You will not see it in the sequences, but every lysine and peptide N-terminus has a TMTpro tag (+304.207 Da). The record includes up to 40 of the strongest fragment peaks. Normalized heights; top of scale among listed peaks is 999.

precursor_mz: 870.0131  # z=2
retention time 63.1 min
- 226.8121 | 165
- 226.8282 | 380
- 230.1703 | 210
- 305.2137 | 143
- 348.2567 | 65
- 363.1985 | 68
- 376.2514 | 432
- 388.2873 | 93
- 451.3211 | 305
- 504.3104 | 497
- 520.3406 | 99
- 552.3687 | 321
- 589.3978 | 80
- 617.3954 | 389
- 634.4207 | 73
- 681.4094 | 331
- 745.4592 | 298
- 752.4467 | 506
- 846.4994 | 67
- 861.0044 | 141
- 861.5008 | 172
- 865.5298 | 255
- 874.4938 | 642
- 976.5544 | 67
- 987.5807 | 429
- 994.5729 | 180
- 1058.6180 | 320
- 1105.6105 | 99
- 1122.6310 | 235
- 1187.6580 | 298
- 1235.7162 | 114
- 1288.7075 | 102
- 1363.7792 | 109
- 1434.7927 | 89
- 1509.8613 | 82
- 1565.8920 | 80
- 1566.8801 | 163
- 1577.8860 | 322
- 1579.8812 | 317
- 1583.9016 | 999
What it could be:
1. AQLQEIAQ(+0.98)TK [99%]
Mods: deamidation on Q8
Monoisotopic mass: 1738.0122 Da
Intensity explained: 68%
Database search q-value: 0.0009
Neutral mass: 1738.012 Da
Stretches of unproven order: none
Fragment ions:
| m/z | ion |
|---|---|
| 451.3211 | y1 |
| 552.3687 | y2 |
| 681.4094 | y3 |
| 752.4467 | y4 |
| 865.5298 | y5 |
| 994.5729 | y6 |
| 1122.6310 | y7 |
| 1235.7162 | y8 |
| 1363.7792 | y9 |
| 376.2514 | b1 |
| 504.3104 | b2 |
| 617.3954 | b3 |
| 745.4592 | b4 |
| 874.4938 | b5 |
| 987.5807 | b6 |
| 1058.6180 | b7 |
| 1187.6580 | b8 |
| 1288.7075 | b9 |
| 976.5544 | y6-H2O |
| 1105.6105 | y7-NH3 |
| 348.2567 | a1 |
| 589.3978 | a3 |
| 846.4994 | a5 |
| 861.0044 | parent-H2O++ |
| 861.5008 | parent-NH3++ |
| 305.2137 | cleaved tag |

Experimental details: The peptides come from proteins digested with trypsin. The peptides were measured on Orbitrap Fusion Lumos.